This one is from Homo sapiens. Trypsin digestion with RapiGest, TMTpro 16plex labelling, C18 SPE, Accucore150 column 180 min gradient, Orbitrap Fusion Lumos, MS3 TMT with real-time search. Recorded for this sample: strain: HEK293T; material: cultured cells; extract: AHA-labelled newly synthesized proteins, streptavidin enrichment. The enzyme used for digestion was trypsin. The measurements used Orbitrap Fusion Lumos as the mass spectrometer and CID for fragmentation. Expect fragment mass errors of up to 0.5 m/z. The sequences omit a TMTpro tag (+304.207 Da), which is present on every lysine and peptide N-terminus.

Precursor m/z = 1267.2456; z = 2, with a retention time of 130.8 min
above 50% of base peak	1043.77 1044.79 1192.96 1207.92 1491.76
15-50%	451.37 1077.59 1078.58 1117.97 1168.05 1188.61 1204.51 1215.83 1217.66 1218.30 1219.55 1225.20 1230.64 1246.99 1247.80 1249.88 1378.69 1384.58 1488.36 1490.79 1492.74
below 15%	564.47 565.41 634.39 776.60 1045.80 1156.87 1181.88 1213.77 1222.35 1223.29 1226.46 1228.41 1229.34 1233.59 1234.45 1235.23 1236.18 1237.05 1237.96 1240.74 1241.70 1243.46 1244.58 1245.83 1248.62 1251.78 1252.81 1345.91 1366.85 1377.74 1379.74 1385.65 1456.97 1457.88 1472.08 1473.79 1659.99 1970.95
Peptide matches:
1. TLDQISDADNIPGLLVLK [0.90]
Mass error: +4.2 ppm
Matched intensity: 20%
Cleavages seen: 7 of 17
Organism: Homo sapiens
Order taken from the database: T1-D3, Q4-D7, A8-N10, P12-L14, L15-V16
Labelled peaks: 451.37 (y1), 564.47 (y2), 634.39 (b3), 776.60 (y4), 1043.77 (y7), 1077.59 (b7), 1156.87 (y8), 1377.74 (b10), 1456.97 (y11), 1457.88 (y11 M+1), 1473.79 (b11-NH3), 1490.79 (b11)